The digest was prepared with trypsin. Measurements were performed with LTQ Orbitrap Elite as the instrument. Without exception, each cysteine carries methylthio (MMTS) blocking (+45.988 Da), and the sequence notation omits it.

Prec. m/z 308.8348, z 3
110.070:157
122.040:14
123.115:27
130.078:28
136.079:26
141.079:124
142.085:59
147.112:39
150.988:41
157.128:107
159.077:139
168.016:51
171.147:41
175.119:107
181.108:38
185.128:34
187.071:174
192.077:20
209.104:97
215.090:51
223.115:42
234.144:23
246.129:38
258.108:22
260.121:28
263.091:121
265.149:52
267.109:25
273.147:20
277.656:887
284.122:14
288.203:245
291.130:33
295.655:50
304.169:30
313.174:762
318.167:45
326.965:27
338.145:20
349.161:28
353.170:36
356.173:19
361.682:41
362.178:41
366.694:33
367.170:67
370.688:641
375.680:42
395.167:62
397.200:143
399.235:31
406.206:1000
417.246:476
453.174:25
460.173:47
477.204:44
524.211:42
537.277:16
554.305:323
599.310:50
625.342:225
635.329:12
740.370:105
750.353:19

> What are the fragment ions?
ion	m/z
H immonium	110.07
int. AD-CO	159.08
int. AH-CO	181.11
b2	185.13
int. AD	187.07
int. AH	209.10
y5-H2O++	304.17
y5++	313.17
y6-H2O++	361.68
y6-NH3++	362.18
y6++	370.69
b7++	397.20
y7++	406.21
y5	625.34
y6	740.37

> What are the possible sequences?
LADERAHL, fairly confident, 95%

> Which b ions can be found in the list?
b2 and b7.

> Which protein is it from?
IF rod domain-containing protein (HPBE_LOCUS7217, A0A3P7YFP0), residues 152 to 159.

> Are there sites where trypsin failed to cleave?
Missed cleavage count: 1; located after R5.